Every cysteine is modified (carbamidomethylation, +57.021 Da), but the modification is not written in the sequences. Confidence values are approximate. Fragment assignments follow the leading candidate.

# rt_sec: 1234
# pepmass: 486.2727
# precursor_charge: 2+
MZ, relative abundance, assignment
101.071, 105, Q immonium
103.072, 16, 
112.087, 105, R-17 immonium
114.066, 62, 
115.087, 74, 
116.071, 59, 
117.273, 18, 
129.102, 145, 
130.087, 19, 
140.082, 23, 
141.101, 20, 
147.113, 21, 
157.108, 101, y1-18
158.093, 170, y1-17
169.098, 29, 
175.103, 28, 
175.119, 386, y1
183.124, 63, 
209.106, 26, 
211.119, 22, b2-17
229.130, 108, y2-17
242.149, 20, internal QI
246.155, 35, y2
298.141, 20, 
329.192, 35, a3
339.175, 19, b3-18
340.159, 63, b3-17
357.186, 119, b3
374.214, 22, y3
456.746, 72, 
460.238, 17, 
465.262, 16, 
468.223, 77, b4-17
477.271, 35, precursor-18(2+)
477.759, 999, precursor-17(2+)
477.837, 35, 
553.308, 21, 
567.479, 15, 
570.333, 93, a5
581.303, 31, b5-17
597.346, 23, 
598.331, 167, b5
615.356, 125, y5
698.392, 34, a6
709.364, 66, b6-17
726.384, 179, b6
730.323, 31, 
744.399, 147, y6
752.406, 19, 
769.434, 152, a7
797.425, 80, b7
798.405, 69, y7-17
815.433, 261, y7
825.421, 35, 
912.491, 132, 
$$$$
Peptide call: RAEQIQAR
P(correct): 0.99
Elemental formula: C39H70N16O13 | Explained intensity: 79% | Bonds covered: 6 of 7 | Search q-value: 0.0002 | From protein: Deoxyribose-phosphate aldolase (DERA, Q9Y315) | Protein positions: 28-35 | Neutral mass: 970.531 Da

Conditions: The specimen is from Homo sapiens. Experimental condition: run type: fraction series; material: kidney cortex biopsy, pooled; fraction: gel slice 17. The peptides come from proteins digested with trypsin. Recorded on Q Exactive HF.